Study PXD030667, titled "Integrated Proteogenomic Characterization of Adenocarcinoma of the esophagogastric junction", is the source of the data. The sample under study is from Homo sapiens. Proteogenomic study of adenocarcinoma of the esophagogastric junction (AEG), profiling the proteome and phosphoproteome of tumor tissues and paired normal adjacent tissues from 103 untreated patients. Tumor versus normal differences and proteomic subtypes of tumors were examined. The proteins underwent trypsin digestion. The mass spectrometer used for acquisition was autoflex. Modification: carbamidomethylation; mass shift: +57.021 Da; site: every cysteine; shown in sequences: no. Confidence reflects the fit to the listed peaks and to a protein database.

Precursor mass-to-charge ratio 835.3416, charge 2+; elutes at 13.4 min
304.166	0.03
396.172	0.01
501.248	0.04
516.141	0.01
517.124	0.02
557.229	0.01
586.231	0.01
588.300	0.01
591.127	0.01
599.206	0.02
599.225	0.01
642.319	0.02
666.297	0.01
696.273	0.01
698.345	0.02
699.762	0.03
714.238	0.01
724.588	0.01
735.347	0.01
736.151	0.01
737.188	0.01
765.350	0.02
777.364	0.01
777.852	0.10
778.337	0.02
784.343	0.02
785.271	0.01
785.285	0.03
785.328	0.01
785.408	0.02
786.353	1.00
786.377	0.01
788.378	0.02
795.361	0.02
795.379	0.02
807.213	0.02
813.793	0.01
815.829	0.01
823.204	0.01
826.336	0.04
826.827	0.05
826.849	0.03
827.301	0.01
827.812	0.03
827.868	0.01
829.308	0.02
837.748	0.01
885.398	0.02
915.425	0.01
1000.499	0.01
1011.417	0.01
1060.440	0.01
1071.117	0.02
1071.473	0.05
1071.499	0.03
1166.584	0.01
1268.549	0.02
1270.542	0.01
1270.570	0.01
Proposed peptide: RDLQEQDADAGS(ph)ER
Reliability: 50%
Measured neutral mass: 1668.669 Da
Peak labels: 304.166 y2, 501.248 y5-H3PO4, 599.225 y5, 642.319 b5, 714.238 y6, 785.285 y7, 786.353 p-H3PO4²⁺, 826.336 p-H2O²⁺, 826.827 p-NH3²⁺, 885.398 b7, 1071.473 b9, 1268.549 b12-H3PO4